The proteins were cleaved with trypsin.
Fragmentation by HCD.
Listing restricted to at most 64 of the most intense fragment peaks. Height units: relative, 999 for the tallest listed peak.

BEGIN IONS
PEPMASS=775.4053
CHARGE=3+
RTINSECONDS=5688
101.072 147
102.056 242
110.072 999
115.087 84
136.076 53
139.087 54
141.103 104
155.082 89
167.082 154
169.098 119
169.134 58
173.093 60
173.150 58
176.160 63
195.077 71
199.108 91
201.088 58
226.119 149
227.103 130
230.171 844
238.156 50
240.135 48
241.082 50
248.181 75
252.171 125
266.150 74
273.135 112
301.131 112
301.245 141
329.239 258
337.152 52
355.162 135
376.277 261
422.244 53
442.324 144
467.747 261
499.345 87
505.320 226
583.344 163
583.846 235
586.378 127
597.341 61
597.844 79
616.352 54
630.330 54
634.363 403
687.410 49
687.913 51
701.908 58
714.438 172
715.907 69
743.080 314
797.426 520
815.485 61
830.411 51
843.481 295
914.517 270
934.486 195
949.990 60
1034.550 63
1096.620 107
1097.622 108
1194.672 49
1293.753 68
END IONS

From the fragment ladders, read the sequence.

Precursor neutral mass is 2323.194 Da (m/z 775.4053, charge state 3+).

The y ladder begins at 19.018 (water plus a proton) and is read from the C-terminus:
y1 376.277: +357.259 = K(+229.16)
y2 505.320: +129.043 = E
y3 634.363: +129.043 = E
y4 797.426: +163.063 = Y
y5 934.486: +137.060 = H
MH+ exceeds the last y ion by 1389.72, corresponding to a gap (residues unknown)

From a start of one proton (1.007), the b ions read from the N-terminal end:
b1 329.239: +328.232 = V with the terminal +229.16
b2 442.324: +113.085 = L/I
b3 499.345: +57.021 = G
b4 586.378: +87.033 = S
b5 714.438: +128.060 = Q
b6 843.481: +129.043 = E
b7 914.517: +71.036 = A

From b 914.517, y 934.486 and the neutral mass: 476.21 = a gap (residues unknown)

So far the sequence reads [TMT6plex]-VLGSQEA[476.21 Da]HYEEK[TMT6plex], with masses in place of the unread parts. Mass does not tell L from I, so L stands for either.

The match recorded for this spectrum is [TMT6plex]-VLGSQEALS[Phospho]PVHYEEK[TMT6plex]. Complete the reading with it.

- LS[Phospho]PV: calculated 476.204, observed 476.21
Whole peptide: calculated 2323.187 Da, measured 2323.194.

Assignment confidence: very strong
Assignments:
mz,ion
101.072,imm Q
102.056,imm E
110.072,imm H
136.076,imm Y
173.093,int EA-CO
201.088,int EA
230.171,intact tag
273.135,int HY-CO
301.131,int HY
301.245,a1
329.239,b1
376.277,y1
442.324,b2
467.747,y5++
499.345,b3
505.320,y2
586.378,b4
616.352,y3-H2O
634.363,y3
714.438,b5
797.426,y4
815.485,a6
843.481,b6
914.517,b7
934.486,y5
1096.620,b9-H3PO4
1097.622,b9-H3PO4 iso1